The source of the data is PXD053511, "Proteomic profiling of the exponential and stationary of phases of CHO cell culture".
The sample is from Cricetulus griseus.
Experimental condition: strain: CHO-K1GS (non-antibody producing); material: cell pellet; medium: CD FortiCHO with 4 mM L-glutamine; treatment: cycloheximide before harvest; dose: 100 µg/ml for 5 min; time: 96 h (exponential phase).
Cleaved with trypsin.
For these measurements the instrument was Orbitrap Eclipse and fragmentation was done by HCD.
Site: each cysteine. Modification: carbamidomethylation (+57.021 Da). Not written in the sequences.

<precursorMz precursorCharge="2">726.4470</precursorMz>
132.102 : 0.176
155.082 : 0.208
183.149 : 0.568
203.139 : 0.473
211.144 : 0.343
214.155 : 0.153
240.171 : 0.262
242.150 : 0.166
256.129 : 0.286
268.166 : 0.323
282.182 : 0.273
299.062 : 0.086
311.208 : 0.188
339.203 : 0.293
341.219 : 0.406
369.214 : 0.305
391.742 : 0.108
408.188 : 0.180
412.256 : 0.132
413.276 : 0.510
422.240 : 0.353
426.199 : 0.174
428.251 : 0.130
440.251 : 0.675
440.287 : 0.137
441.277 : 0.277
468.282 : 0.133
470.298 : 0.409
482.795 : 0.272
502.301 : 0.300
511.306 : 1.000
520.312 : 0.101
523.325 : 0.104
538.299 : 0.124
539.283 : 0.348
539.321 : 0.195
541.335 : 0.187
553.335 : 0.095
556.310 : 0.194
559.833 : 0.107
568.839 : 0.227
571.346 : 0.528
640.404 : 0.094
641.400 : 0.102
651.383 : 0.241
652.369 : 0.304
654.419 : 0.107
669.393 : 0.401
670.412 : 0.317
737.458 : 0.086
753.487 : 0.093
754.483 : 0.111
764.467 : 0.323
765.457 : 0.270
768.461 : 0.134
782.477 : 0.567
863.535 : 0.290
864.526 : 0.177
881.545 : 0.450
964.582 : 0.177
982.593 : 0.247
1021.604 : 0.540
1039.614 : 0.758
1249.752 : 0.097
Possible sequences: {"QLGSGLLLVTGPLAL": "99%"}
PTMs: none | Molecular formula: C67H118N16O19 | Monoisotopic mass: 1450.8759 Da | Bond coverage: 9 of 14 | Observed mass: 1450.879 Da | Residues whose order the peaks leave open: Q1-L2, G3-L6, P12-L13
Interpreted peaks:
y1	132.10
int GP	155.08
int PL-CO	183.15
y2	203.14
int PL	211.14
a2	214.16
b2	242.15
int TGP	256.13
int GPL	268.17
int PLA	282.18
int GPLA	339.20
int TGPL	369.21
y4	413.28
b5-NH3	426.20
y5	470.30
b6-H2O	538.30
b6-NH3	539.28
y6-H2O	553.34
b6	556.31
y6	571.35
a7	641.40
b7-H2O	651.38
b7-NH3	652.37
b7	669.39
y7	670.41
a8	754.48
b8-H2O	764.47
b8-NH3	765.46
b8	782.48
b9-H2O	863.54
b9-NH3	864.53
b9	881.55
b10-H2O	964.58
b10	982.59
b11-H2O	1021.60
b11	1039.61
b13	1249.75